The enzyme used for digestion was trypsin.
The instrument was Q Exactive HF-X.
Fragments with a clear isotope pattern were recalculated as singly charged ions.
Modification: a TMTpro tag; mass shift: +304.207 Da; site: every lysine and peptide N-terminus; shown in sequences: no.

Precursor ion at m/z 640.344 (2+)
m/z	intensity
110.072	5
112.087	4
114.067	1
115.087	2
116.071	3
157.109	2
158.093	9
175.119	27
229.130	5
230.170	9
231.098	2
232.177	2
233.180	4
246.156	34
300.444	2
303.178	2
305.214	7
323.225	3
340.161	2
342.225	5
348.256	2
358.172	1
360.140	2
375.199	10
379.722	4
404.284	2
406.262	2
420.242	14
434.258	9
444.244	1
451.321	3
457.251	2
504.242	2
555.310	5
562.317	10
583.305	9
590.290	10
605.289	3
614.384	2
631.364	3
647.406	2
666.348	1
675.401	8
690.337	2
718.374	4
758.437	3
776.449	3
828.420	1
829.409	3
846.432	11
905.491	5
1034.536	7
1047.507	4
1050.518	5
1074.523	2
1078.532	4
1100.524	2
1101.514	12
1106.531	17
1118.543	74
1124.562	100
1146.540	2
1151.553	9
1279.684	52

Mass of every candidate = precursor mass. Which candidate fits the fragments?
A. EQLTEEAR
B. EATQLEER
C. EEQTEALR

EQLTEEAR, option A.

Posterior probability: 0.99
Peak annotations:
- 112.087: imm R-NH3
- 157.109: y1-H2O
- 158.093: y1-NH3
- 175.119: y1
- 229.130: y2-NH3
- 246.156: y2
- 305.214: whole tag
- 358.172: y3-NH3
- 360.140: int TEE
- 375.199: y3
- 406.262: a1
- 434.258: b1
- 504.242: y4
- 562.317: b2
- 605.289: y5
- 647.406: a3
- 675.401: b3
- 718.374: y6
- 758.437: b4-H2O
- 776.449: b4
- 828.420: y7-H2O
- 829.409: y7-NH3
- 846.432: y7
- 905.491: b5
- 1034.536: b6
- 1279.684: precursor